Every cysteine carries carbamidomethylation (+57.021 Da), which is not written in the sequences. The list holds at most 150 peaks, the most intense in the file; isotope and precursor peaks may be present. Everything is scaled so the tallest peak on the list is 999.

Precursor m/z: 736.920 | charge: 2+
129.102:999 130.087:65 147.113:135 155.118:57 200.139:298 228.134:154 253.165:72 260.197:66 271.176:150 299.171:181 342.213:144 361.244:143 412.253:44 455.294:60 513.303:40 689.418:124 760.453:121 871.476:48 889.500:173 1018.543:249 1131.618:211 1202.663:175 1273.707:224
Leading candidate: AKAALEEAGATVTLK, probability 99%
PTMs: none; Molecular formula: C64H113N17O22; Share of listed intensity explained: 87%; Bond coverage: 10 of 14; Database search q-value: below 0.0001; Neutral mass: 1471.825 Da; Residues the ladder does not order: A1-K2, G9-V12
Ion assignments:
129.102,y1-H2O
130.087,y1-NH3
147.113,y1
200.139,b2
253.165,b3-H2O
260.197,y2
271.176,b3
342.213,b4
361.244,y3
455.294,b5
689.418,y7
760.453,y8
889.500,y9
1018.543,y10
1131.618,y11
1202.663,y12
1273.707,y13

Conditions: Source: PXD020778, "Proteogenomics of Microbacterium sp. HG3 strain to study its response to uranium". The sample was prepared from Microbacterium sp. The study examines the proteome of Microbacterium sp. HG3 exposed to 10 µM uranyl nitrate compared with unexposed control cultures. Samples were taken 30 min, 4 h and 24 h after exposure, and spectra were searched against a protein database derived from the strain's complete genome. Sample conditions: strain: HG3. Enzyme used for proteolysis: trypsin. The mass spectrometer was Q Exactive HF.